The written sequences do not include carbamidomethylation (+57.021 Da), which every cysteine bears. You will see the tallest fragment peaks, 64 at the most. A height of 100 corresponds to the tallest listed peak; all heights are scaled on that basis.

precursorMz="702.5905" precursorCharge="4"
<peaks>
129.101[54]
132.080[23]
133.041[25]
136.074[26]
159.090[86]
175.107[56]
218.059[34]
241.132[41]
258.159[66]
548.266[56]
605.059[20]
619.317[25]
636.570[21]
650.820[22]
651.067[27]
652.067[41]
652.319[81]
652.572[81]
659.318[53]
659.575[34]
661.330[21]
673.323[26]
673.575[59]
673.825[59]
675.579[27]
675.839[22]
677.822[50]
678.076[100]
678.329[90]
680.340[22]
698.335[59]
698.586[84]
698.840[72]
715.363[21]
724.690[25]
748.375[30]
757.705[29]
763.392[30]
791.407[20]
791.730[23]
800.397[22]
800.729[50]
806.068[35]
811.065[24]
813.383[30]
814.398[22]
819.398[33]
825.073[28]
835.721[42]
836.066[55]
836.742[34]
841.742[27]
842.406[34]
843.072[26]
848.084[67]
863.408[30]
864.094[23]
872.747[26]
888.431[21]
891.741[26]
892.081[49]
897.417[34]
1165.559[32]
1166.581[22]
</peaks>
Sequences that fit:
1. WVAWRNRCQNRDVRQYVQGCGV: 85%
Modified residues: only the fixed ones
Monoisotopic mass: 2806.3405 Da
Share of listed intensity explained: 30%
Bond coverage: 6 of 21
Protein match: Lysozyme C (LYZ, P61626)
Residues: 127-148
Order taken from the database: W1-D12, V13-V17
Marked peaks:
imm. C(cam): 133.041
imm. Y: 136.074
imm. W: 159.090
y2: 175.107
a2: 258.159
b12 3+: 548.266
b10-NH3 2+: 677.822
p-NH3 4+: 698.335
p-NH3 4+ 13C: 698.586
p-NH3 4+ 13C2: 698.840
b17 3+: 763.392
b18 3+: 806.068
b12-NH3 2+: 813.383
b19 3+: 825.073
b21 3+: 897.417
y10: 1165.559

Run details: Species: Homo sapiens. The peptides were not produced by a protease digestion step. Precursors were fragmented using HCD; instrument: Orbitrap Eclipse.